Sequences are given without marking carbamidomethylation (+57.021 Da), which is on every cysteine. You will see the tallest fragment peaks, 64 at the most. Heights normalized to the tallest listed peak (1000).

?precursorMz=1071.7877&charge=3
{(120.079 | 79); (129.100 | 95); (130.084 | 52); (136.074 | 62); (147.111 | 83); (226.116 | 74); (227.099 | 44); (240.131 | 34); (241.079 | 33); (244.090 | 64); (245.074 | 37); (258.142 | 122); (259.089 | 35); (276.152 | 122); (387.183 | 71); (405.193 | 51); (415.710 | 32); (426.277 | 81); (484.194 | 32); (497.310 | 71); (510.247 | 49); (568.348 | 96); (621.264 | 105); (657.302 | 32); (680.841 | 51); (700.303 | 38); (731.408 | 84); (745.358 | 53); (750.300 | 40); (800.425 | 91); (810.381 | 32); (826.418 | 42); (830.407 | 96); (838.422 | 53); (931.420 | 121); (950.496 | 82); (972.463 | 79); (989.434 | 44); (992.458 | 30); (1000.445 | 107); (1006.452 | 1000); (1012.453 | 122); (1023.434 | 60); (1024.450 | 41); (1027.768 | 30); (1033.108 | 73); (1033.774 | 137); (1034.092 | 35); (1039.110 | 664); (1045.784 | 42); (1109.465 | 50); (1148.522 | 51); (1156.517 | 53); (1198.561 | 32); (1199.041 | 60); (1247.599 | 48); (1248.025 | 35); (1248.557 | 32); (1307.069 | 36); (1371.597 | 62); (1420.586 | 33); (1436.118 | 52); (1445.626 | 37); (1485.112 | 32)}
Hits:
1) RGLVAAYS[+79.9663]GDS[+79.9663]DNEEELVERLESEEEK | very high
Molecular formula: C126H203N35O59P2 | Share of listed intensity explained: 50% | Protein: RNA-binding protein 5 (RBM5, P52756) | Protein positions: 614-640 | Protein's organism: Homo sapiens | Precursor neutral mass: 3212.341 Da
What each peak is:
m/z 147.111: y1 +K
m/z 276.152: y2 +E
m/z 405.193: y3 +E
m/z 621.264: y5 +SE
m/z 750.300: y6 +E
m/z 510.247: y8²⁺ +RL
m/z 1148.522: y9 +E
m/z 1247.599: y10 +V
m/z 680.841: y11²⁺ +L
m/z 745.358: y12²⁺ +E
m/z 931.420: y15²⁺ +NEE
m/z 426.277: b4
m/z 497.310: b5 +A
m/z 568.348: b6 +A
m/z 731.408: b7 +Y
m/z 129.100: y1-H2O
m/z 130.084: y1-NH3
m/z 258.142: y2-H2O
m/z 387.183: y3-H2O
m/z 1023.434: y17-H3PO4²⁺
m/z 1109.465: y19-H3PO4²⁺
m/z 800.425: b8-H3PO4
m/z 972.463: b10-H3PO4
m/z 1248.025: b22-H3PO4²⁺
m/z 1420.586: b25-H3PO4²⁺
m/z 1485.112: b26-H3PO4²⁺
m/z 1039.110: precursor-H3PO4³⁺
m/z 241.079: EE-H2O internal
m/z 244.090: NE internal
m/z 259.089: EE internal
m/z 136.074: Imm-Y

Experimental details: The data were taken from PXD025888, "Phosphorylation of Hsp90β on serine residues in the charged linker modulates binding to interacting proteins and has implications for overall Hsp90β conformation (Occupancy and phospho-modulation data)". Species: Homo sapiens. The mass spectrometer used for acquisition was Orbitrap Fusion.